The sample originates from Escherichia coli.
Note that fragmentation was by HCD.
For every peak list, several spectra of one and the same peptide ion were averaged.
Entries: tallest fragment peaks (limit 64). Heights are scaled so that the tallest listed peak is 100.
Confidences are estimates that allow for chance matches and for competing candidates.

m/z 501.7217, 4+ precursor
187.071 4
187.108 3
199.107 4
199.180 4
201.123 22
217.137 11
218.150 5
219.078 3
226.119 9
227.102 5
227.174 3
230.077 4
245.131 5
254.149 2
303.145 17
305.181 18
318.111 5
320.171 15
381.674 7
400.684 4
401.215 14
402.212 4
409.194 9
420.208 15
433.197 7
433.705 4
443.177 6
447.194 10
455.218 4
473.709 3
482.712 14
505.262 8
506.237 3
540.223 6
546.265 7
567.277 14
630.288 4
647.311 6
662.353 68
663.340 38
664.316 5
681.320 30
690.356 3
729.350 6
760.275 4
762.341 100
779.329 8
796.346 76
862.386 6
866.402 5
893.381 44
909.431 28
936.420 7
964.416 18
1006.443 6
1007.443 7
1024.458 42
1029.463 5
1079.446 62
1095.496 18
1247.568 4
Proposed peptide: YRPETDM(ox)ADLDNFDSAK - very strong, 99%
Modifications: oxidation on M7
Share of listed intensity explained: 54%
Protein match: Lysine--tRNA ligase (lysS, P0A8N3)
Residues: 336-352
Protein's organism: Escherichia coli
Order taken from the database: Y1-R2, P3-E4, A16-K17
Peak annotations:
187.071 4 AD internal
187.108 3 none
199.107 4 PE-28 internal
199.180 4 none
201.123 22 y2-17
217.137 11 none
218.150 5 y2
219.078 3 M(ox)A internal
226.119 9 none
227.102 5 PE internal
227.174 3 none
230.077 4 DN internal
245.131 5 none
254.149 2 none
303.145 17 b2-17
305.181 18 y3
318.111 5 none
320.171 15 b2
381.674 7 b6(2+)
400.684 4 none
401.215 14 none
402.212 4 none
409.194 9 none
420.208 15 y4
433.197 7 none
433.705 4 none
443.177 6 PETD internal
447.194 10 M(ox)ADL internal
455.218 4 y8(2+)
473.709 3 none
482.712 14 none
505.262 8 none
506.237 3 none
540.223 6 none
546.265 7 b4
567.277 14 y5
630.288 4 b5-17
647.311 6 b5
662.353 68 none
663.340 38 none
664.316 5 none
681.320 30 y6
690.356 3 none
729.350 6 none
760.275 4 none
762.341 100 b6
779.329 8 none
796.346 76 y7
862.386 6 none
866.402 5 none
893.381 44 none
909.431 28 y8
936.420 7 none
964.416 18 none
1006.443 6 y9-18
1007.443 7 y9-18 isotope
1024.458 42 y9
1029.463 5 none
1079.446 62 none
1095.496 18 y10
1247.568 4 none